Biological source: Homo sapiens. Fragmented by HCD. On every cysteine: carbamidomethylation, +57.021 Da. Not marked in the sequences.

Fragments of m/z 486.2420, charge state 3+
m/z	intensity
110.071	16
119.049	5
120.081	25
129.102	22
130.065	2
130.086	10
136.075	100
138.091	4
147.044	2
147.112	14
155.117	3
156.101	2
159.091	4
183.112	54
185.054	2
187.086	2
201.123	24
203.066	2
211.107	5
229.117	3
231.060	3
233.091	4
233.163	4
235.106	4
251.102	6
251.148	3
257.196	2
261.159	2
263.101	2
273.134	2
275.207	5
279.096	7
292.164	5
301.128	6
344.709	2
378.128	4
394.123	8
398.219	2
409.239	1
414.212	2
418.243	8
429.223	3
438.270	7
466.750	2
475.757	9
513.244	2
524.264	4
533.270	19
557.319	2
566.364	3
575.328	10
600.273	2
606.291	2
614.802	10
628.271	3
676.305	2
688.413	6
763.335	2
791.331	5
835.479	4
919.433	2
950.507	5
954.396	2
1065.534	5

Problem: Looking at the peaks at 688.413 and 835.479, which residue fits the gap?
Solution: Difference 147.066, in line with phenylalanine (F) (residue mass 147.068).

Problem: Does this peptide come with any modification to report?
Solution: No, nothing to report.

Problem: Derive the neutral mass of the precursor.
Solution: M = (m/z − 1.00728) × 3 = 1455.704 Da.

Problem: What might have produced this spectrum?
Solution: EVYDDFLHYKK
ID confidence: 99%
Next best: none

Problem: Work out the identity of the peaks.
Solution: 147.112 -> y1; 275.207 -> y2; 438.270 -> y3; 575.328 -> y4; 688.413 -> y5; 344.709 -> y5 2+; 835.479 -> y6; 418.243 -> y6 2+; 950.507 -> y7; 475.757 -> y7 2+; 1065.534 -> y8; 533.270 -> y8 2+; 614.802 -> y9 2+; 229.117 -> b2; 129.102 -> y1-H2O; 130.086 -> y1-NH3; 257.196 -> y2-H2O; 557.319 -> y4-H2O; 466.750 -> y7-H2O 2+; 524.264 -> y8-H2O 2+; 606.291 -> y9-NH3 2+; 211.107 -> b2-H2O; 201.123 -> a2; 203.066 -> int(DD-CO); 231.060 -> int(DD); 233.163 -> int(FL-CO); 235.106 -> int(DF-CO); 251.102 -> int(YD-CO); 251.148 -> int(LH); 261.159 -> int(FL); 263.101 -> int(DF); 273.134 -> int(HY-CO); 279.096 -> int(YD); 292.164 -> int(YK); 301.128 -> int(HY); 378.128 -> int(DDF); 394.123 -> int(YDD); 398.219 -> int(FLH); 414.212 -> int(LHY); 429.223 -> int(HYK); 513.244 -> int(DFLH); 110.071 -> Imm-H; 120.081 -> Imm-F; 136.075 -> Imm-Y

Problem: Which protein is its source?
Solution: Dipeptidyl peptidase 1 (CTSC, P53634), residues 375 to 385.

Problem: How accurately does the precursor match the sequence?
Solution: Since the calculated m/z is 486.2418, the error works out to +0.5 ppm.